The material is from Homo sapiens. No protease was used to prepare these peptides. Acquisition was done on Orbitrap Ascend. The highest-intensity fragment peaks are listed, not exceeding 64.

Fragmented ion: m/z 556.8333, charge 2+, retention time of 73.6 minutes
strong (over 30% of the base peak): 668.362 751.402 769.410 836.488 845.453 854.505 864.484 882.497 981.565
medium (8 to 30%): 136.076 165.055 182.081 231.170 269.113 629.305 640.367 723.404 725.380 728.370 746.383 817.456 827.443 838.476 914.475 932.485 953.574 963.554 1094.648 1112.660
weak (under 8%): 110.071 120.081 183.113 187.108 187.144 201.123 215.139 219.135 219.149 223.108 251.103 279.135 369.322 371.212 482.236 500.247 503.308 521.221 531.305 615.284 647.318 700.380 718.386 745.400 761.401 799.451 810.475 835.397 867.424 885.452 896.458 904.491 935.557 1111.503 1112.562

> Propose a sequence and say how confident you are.
FRNLHTIVL (confidence 0.99)

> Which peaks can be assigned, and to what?
231.17 [y2+] | 531.31 [b4+] | 668.36 [b5+] | 769.41 [b6+] | 882.50 [b7+] | 981.57 [b8+] | 751.40 [b6-H2O+] | 864.48 [b7-H2O+] | 963.55 [b8-H2O+] | 503.31 [a4+] | 640.37 [a5+] | 854.51 [a7+] | 953.57 [a8+] | 1112.66 [parent+] | 187.14 [int(TI-CO)] | 215.14 [int(TI)] | 110.07 [H immonium] | 120.08 [F immonium]